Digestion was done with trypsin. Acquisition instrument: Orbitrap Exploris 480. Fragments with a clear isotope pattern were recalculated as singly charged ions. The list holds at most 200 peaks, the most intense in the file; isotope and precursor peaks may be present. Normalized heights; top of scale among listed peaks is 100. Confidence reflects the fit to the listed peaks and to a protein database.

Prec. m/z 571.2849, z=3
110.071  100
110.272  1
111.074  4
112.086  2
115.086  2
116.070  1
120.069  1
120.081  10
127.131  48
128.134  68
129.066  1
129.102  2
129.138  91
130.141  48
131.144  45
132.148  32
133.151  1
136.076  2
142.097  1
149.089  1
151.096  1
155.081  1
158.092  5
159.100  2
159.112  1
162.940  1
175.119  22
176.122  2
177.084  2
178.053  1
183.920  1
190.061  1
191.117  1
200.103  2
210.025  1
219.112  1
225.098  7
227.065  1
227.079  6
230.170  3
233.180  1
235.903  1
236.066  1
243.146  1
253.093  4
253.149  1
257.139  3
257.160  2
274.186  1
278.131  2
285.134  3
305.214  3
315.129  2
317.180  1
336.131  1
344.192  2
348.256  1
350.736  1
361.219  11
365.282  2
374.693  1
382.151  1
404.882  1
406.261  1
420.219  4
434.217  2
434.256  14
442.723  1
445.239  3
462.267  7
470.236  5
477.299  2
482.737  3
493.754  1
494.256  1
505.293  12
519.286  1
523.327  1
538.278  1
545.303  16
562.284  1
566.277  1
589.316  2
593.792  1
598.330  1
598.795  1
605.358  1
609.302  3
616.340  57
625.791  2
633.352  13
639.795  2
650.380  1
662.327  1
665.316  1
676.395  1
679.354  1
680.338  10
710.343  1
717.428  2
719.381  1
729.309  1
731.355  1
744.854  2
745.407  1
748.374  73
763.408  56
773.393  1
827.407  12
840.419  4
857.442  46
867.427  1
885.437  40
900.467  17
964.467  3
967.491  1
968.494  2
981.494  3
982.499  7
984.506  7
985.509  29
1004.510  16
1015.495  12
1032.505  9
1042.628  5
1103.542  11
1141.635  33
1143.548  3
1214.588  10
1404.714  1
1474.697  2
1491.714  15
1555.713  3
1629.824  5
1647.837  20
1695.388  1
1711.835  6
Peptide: (+304.21)-EAQDHFAM(+15.99)TSVR
Certainty: 0.99
Mods: a TMTpro tag on the N-terminus and oxidation on M8
Elemental formula: C66[13C]7H115N19[15N]2O24S
Calculated monoisotopic mass: 1710.8320 Da
Intensity explained: 82%
Cleavages seen: 11 of 11
Observed mass: 1710.833 Da
Residues whose order the peaks leave open: none
Annotated peaks: [(175.12, "y1 +R"), (274.19, "y2 +V"), (361.22, "y3 +S"), (462.27, "y4 +T"), (609.30, "y5 +M(+15.99)"), (680.34, "y6 +A"), (827.41, "y7 +F"), (964.47, "y8 +H"), (482.74, "y8++"), (639.80, "y11++ +AQD"), (434.26, "b1 +(+304.21)-E"), (505.29, "b2 +A"), (633.35, "b3 +Q"), (748.37, "b4 +D"), (885.44, "b5 +H"), (1032.51, "b6 +F"), (1103.54, "b7 +A"), (625.79, "b8++ +M(+15.99)"), (158.09, "y1-NH3"), (257.16, "y2-NH3"), (344.19, "y3-NH3"), (445.24, "y4-NH3"), (545.30, "y5-CH4SO"), (616.34, "y6-CH4SO"), (662.33, "y6-H2O"), (763.41, "y7-CH4SO"), (900.47, "y8-CH4SO"), (1015.50, "y9-CH4SO"), (1143.55, "y10-CH4SO"), (1214.59, "y11-CH4SO"), (731.36, "b4-NH3"), (867.43, "b5-H2O"), (434.22, "b5-H2O++"), (406.26, "a1"), (477.30, "a2"), (605.36, "a3"), (857.44, "a5"), (1004.51, "a6"), (1711.84, "p"), (191.12, "FA-CO internal"), (200.10, "AQ internal"), (219.11, "FA internal"), (225.10, "DH-CO internal"), (253.09, "DH internal"), (257.14, "HF-CO internal"), (285.13, "HF internal"), (315.13, "AQD internal"), (110.07, "imm(H)"), (112.09, "imm(R-NH3)"), (120.08, "imm(F)"), (305.21, "intact tag"), (127.13, "tag reporter"), (128.13, "tag reporter"), (129.14, "tag reporter"), (130.14, "tag reporter"), (131.14, "tag reporter"), (132.15, "tag reporter"), (133.15, "tag reporter"), (111.07, "imm(H) isotope"), (176.12, "y1 isotope")]